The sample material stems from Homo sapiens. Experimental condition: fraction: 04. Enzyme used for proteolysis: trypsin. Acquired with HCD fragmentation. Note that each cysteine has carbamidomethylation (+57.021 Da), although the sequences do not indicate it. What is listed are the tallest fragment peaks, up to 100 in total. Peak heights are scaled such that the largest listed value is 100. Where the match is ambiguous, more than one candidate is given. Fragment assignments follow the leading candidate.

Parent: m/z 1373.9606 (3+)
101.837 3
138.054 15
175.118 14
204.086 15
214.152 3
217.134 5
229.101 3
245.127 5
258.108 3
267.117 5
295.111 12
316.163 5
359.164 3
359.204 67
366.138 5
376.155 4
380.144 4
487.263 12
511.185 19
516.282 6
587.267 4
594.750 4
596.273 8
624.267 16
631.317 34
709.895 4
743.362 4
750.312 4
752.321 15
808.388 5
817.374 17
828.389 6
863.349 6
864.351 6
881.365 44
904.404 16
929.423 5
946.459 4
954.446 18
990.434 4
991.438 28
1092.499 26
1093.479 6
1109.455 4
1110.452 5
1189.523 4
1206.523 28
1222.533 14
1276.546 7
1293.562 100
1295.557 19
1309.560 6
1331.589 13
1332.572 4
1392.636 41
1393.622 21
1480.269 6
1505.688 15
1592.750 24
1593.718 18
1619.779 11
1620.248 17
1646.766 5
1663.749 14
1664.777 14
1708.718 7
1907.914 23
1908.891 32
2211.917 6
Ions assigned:
175.118  y1 +R
359.204  y3 +PS
487.263  y4 +Q
631.317  y6 +GS
316.163  y6^2+
817.374  y8 +GE
904.404  y9 +S
991.438  y10 +S
1092.499  y11 +T
1206.523  y12 +N
1293.562  y13 +S
1392.636  y14 +V
1592.750  y16 +SL
1907.914  y19 +PFA
954.446  y19^2+
1620.248  y32^2+
295.111  b2 +MY
511.185  b4 +TD
624.267  b5 +I
752.321  b6 +Q
881.365  b7 +E
1109.455  b9 +PM
1222.533  b10 +L
1309.560  b11 +S
245.127  y2-NH3
1189.523  y12-NH3
1276.546  y13-NH3
1646.766  y17-NH3
863.349  b7-H2O
864.351  b7-NH3
267.117  a2
596.273  a5
229.101  internal-PM
258.108  internal-QE
380.144  internal-YTD
516.282  internal-PFASL
1110.452  b9 13C
Ranking:
#1 MYTDIQEPMLSAAQEQFGGN(+0.98)PFASLVSNTSSGEGSQPSR - long shot, 30%
#2 MYTDIQEPMLSAAQEQ(+0.98)FGGNPFASLVSNTSSGEGSQPSR - long shot, 30%
#3 MYTDIQEPMLSAAQ(+0.98)EQFGGNPFASLVSNTSSGEGSQPSR - long shot, 25%
#4 MYTDIQEPMLSAAQEQFGGNPFASLVSNTSSGEGSQPSR as its M+1 isotope - long shot, 10%
Protein's organism: Homo sapiens | Precursor neutral mass: 4118.860 Da